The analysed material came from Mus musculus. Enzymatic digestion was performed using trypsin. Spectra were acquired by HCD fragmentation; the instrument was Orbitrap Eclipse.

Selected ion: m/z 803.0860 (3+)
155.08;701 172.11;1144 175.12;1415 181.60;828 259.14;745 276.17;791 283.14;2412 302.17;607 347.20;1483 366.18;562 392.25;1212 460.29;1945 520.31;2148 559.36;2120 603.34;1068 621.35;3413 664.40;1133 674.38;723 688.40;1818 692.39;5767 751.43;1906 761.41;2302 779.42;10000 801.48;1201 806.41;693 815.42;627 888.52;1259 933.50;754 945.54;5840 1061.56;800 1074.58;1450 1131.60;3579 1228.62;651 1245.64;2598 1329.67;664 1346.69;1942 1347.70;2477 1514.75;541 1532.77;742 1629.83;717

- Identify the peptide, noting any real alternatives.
  1) [+304.2071]-SQTASPGQTNGEGSLEVLATR (firm)

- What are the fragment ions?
  155.08 → int(PG)
175.12 → y1
259.14 → y2-NH3
276.17 → y2
283.14 → int(PGQ)
347.20 → y3
392.25 → b1
460.29 → y4
520.31 → b2
559.36 → y5
603.34 → b3-H2O
621.35 → b3
664.40 → a4
674.38 → b4-H2O
688.40 → y6
692.39 → b4
751.43 → a5
761.41 → b5-H2O
779.42 → b5
801.48 → y7
806.41 → y16-NH3(2+)
888.52 → y8
933.50 → b7
945.54 → y9
1061.56 → b8
1074.58 → y10
1131.60 → y11
1228.62 → y12-NH3
1245.64 → y12
1329.67 → y13-NH3
1346.69 → y13
1347.70 → y13 isotope
1514.75 → y15-NH3

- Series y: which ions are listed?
  y1, y2, y3, y4, y5, y6, y7, y8, y9, y10, y11, y12 and y13.

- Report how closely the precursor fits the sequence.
  Expected m/z 803.0843; deviation +2.1 ppm.

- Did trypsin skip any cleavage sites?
  Zero.

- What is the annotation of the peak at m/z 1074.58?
  m/z 1074.58 is y10: the last 10 residues (EGSLEVLATR), charge 1+.